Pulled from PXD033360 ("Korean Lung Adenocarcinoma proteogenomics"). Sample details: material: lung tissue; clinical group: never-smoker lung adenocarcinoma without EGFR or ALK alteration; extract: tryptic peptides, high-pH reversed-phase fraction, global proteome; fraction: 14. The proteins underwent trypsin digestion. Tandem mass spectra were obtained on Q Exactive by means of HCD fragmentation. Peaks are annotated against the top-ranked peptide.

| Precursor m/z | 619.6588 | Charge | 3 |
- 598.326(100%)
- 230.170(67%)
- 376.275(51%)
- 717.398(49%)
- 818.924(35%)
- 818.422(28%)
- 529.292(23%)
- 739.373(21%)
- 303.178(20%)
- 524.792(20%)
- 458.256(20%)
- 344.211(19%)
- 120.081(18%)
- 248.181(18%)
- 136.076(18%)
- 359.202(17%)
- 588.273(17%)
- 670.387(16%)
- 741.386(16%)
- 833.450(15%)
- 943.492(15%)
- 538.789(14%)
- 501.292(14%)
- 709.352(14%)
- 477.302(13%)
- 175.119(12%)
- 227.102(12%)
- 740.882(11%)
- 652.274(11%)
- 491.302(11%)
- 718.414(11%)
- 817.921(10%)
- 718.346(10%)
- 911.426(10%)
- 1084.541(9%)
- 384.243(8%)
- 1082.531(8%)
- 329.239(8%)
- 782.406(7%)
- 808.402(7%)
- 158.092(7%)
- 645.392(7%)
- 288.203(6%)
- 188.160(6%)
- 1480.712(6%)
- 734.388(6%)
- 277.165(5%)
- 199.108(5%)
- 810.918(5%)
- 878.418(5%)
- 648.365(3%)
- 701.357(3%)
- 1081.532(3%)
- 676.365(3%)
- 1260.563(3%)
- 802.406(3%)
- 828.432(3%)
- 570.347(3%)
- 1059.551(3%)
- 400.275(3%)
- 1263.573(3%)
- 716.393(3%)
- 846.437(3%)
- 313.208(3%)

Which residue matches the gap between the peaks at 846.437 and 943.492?
The match is proline (P): gap 97.055, residue mass 97.053.

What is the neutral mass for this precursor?
1855.955 Da, the result of (m/z minus 1.00728) times 3.

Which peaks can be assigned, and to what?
[(376.275, "y1"), (491.302, "y2"), (717.398, "y4"), (359.202, "y4^2"), (846.437, "y5"), (943.492, "y6"), (740.882, "y10^2"), (828.432, "y5-18"), (384.243, "b2-64"), (734.388, "b4-17"), (598.326, "parent-64^3"), (120.081, "imm F"), (136.076, "imm Y"), (230.170, "intact tag"), (741.386, "y10^2 iso1")]

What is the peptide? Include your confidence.
(tmt)-M(ox)AFRYPEPEDK(tmt), probability 0.99

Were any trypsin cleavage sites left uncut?
The sequence shows 1: after R4.

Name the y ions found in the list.
y1, y2, y4, y5, y6 and y10.